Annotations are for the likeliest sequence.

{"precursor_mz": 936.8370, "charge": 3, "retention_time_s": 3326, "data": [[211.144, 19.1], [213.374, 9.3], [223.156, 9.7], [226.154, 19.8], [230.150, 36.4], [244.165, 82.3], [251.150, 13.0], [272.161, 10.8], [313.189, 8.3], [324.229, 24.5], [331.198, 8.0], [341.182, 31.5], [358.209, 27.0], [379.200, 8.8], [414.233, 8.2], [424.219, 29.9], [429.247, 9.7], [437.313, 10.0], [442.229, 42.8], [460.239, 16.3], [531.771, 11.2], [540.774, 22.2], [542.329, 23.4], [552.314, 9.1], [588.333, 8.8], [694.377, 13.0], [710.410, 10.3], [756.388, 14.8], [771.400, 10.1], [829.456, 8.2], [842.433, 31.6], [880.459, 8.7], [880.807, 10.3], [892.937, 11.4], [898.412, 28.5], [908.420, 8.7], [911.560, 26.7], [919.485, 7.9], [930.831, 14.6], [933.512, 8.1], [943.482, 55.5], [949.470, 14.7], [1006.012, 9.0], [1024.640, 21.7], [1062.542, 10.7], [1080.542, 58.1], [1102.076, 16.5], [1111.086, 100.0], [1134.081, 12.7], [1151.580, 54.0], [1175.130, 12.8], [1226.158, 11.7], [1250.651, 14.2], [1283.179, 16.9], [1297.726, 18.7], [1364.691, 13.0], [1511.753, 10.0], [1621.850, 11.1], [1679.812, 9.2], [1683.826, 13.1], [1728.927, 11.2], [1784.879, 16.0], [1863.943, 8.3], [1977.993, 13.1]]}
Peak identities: y2 +PK at 244.165; y3 +N at 358.209; y4 +A at 429.247; y5 +L at 542.329; y7 +ND at 771.400; y8 +A at 842.433; y9 +T at 943.482; y10 +H at 1080.542; y10²⁺ at 540.774; y11 +A at 1151.580; y12 +V at 1250.651; y13 +N at 1364.691; y14 +F at 1511.753; y14²⁺ at 756.388; y16 +GD at 1683.826; y17 +T at 1784.879; y17²⁺ at 892.937; y18²⁺ +I at 949.470; y19²⁺ +I at 1006.012; y20²⁺ +L at 1062.542; y21²⁺ +P at 1111.086; y22²⁺ +K at 1175.130; b5 at 460.239; b6 +K at 588.333; b9 +PLI at 911.560; b10 +I at 1024.640; b13 +TGD at 1297.726; b16²⁺ +FNV at 829.456; b17 +A at 1728.927; b18²⁺ +H at 933.512; b22²⁺ at 1134.081; b24²⁺ +LA at 1226.158; b25²⁺ +N at 1283.179; y2-H2O at 226.154; y10-H2O²⁺ at 531.771; y21-H2O²⁺ at 1102.076; b4-H2O at 341.182; b5-H2O at 442.229; a3 at 230.150; precursor-H2O³⁺ at 930.831; int. PL at 211.144; int. ITG at 272.161; int. TTK-H2O at 313.189; int. PLI at 324.229; int. TTK at 331.198; int. PLII at 437.313
First choice: GLSTTKPLIITGDFNVAHTANDLANPK
Assignment confidence: 99%
Mods: none; Chemical formula: C124H202N34O40; Precursor mass error: +2.6 ppm; Explained intensity: 83%; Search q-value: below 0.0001; Measured neutral mass: 2807.489 Da

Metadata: The sample comes from Maribacter sp. MAR_2009_72. Experimental condition: strain: MAR_2009_72 (DSM 29384); material: cells; medium: HaHa_100V with 0.3 g/L casamino acids; treatment: galactose; dose: 2 g/L; time: harvest at OD600 0.25. The proteins underwent trypsin digestion. Peptides were fragmented with HCD and the spectra were recorded on Q Exactive HF.